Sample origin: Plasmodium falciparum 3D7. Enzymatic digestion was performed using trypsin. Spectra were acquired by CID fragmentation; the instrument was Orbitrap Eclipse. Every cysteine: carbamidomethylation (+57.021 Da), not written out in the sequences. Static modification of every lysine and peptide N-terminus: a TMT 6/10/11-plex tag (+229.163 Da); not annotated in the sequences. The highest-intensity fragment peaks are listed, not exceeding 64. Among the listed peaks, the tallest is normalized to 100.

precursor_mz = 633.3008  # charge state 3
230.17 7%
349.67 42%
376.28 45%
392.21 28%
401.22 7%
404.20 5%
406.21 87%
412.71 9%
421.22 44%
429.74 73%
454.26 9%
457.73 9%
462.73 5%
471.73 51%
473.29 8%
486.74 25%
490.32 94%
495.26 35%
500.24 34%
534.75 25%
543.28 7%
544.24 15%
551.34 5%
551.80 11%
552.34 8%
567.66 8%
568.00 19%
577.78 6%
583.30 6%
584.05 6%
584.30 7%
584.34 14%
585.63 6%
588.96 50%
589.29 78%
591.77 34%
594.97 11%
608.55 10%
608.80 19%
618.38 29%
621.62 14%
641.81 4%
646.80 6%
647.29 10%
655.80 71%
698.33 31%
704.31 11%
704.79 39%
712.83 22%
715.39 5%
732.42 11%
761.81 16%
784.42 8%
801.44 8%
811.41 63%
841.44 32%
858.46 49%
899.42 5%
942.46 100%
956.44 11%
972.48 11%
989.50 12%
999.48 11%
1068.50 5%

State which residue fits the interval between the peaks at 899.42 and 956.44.
That is a gap of 57.02, so it matches glycine (G) (residue mass 57.02).

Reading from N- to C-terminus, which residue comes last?
Lysine, written K.

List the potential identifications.
SHEDIMGS[+79.9663]NQNK (almost certain)

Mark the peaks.
942.46 → b6
490.32 → y2
406.21 → b5++
429.74 → y6-H3PO4++
655.80 → b10-H3PO4++
811.41 → b5
471.73 → b6++
858.46 → y6-H3PO4
376.28 → y1
349.67 → b4++
704.79 → b10++
495.26 → y7-H3PO4++
591.77 → b9-H3PO4++
500.24 → b7++
698.33 → b4
618.38 → y3
534.75 → b8-H3PO4++
712.83 → b11-H3PO4++
761.81 → b11++
544.24 → y7++
989.50 → y7-H3PO4
999.48 → b7
956.44 → y6
551.80 → y8-H3PO4++
732.42 → y4
454.26 → b2
801.44 → y5-H3PO4
473.29 → y2-NH3
230.17 → whole tag
401.22 → y5-H3PO4++
583.30 → b3
715.39 → y4-NH3
462.73 → b6-H2O++
1068.50 → b8-H3PO4
899.42 → y5

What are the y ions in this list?
y1, y2, y3, y4, y5, y6 and y7.